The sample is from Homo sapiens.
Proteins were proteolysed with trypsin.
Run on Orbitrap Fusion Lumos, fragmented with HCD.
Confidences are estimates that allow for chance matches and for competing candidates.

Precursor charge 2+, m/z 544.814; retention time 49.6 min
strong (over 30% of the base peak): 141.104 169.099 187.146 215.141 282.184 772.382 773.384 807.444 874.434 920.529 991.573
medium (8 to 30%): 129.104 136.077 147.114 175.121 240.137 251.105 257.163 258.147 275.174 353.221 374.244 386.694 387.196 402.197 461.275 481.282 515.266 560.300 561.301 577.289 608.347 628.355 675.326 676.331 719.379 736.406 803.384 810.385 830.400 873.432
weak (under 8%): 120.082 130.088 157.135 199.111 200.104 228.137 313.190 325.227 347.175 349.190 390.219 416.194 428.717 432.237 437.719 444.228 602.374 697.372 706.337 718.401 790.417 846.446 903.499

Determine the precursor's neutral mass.
Evaluating 2 × (m/z − 1.00728) gives 1087.613 Da.

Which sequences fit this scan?
1) PAIAQFSVQK (confidence 99%)

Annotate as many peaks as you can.
169.099: b2, 807.444: y7, 141.104: a2, 920.529: y8, 991.573: y9, 282.184: b3, 608.347: y5, 461.275: y4, 258.147: y2-NH3, 736.406: y6, 275.174: y2, 129.104: y1-H2O, 719.379: y6-NH3, 147.114: y1, 353.221: b4, 257.163: y2-H2O, 374.244: y3, 481.282: b5, 628.355: b6, 120.082: Imm-F, 313.190: internal IAQ, 130.088: y1-NH3, 200.104: internal AQ, 347.175: internal AQF, 697.372: b7-H2O, 790.417: y7-NH3, 228.137: internal VQ, 718.401: y6-H2O, 903.499: y8-NH3, 325.227: a4

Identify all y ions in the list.
y1, y2, y3, y4, y5, y6, y7, y8 and y9.